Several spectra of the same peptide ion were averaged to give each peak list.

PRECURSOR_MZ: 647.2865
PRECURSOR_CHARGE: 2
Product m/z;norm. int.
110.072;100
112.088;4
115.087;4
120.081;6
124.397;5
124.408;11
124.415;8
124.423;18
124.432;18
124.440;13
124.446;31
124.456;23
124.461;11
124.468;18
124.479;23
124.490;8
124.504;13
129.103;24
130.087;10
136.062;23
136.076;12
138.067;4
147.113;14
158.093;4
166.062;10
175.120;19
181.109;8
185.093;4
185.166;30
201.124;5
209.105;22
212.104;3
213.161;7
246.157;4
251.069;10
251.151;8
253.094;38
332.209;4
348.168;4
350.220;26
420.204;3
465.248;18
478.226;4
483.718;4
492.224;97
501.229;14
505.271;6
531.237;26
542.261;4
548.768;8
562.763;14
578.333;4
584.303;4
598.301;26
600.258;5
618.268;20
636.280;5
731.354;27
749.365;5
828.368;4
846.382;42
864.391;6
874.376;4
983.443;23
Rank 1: VIHDIS(ph)EMNR
Probability correct: 99%
PTMs: phosphorylation on S6
Intensity explained: 55%
Cleavages seen: 6 of 9
Source protein: Phosphoenolpyruvate synthase (ppsA, P23538)
Protein positions: 376-385
Ion assignments: {"175.12": "y1", "420.20": "y3", "213.16": "b2", "350.22": "b3", "465.25": "b4", "578.33": "b5", "874.38": "b7", "158.09": "y1-NH3", "531.24": "y4-H2O", "618.27": "y5-H3PO4", "731.35": "y6-H3PO4", "846.38": "y7-H3PO4", "983.44": "y8-H3PO4", "492.22": "y8-H3PO4++", "548.77": "y9-H3PO4++", "332.21": "b3-H2O", "185.17": "a2", "598.30": "precursor-H3PO4++", "251.15": "internal-IH", "253.09": "internal-HD", "110.07": "immonium H", "112.09": "immonium R-NH3"}

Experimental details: The sample under study is from Escherichia coli. Fragmentation mode: HCD.